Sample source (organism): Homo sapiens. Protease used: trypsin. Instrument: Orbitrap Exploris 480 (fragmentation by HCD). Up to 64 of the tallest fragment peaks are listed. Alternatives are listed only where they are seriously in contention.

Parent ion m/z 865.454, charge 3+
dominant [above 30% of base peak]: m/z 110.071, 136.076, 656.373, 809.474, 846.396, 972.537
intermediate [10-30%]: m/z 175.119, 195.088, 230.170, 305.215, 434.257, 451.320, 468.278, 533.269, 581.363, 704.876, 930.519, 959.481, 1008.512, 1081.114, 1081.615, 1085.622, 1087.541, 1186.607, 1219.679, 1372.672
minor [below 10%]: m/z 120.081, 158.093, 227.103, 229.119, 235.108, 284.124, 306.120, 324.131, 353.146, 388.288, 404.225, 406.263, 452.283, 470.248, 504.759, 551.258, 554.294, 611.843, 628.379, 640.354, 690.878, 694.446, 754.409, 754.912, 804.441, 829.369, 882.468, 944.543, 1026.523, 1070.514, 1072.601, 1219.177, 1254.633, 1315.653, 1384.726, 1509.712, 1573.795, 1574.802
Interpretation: (tmtpro)-YLLDYLHGEVQIPTDEQTR
How sure: confident, 99%
Could also be: none in contention
PTMs: a TMTpro tag on the N-terminus
Formula: C110[13C]7H181N27[15N]2O37
Calculated monoisotopic mass: 2593.3349 Da
Matched intensity: 63%
Organism: Homo sapiens
Measured neutral mass: 2593.340 Da
Residues the ladder does not order: P13-D15, Q17-T18
Identified fragments: immonium H = 110.071, immonium Y = 136.076, y1-NH3 = 158.093, y1 = 175.119, HG internal = 195.088, LD internal = 229.119, tag ion = 305.215, HGE-H2O internal = 306.120, HGE internal = 324.131, y3 = 404.225, b1 = 468.278, y4 = 533.269, b2 = 581.363, b7^2 = 611.843, b8^2 = 640.354, b3 = 694.446, b9^2 = 704.876, b10^2 = 754.409, b10^2 M+1 = 754.912, b4 = 809.474, y7-NH3 = 829.369, y7 = 846.396, a5 = 944.543, y8 = 959.481, b5 = 972.537, y9-NH3 = 1070.514, b6 = 1085.622, y9 = 1087.541, y10 = 1186.607, y11 = 1315.653, y12 = 1372.672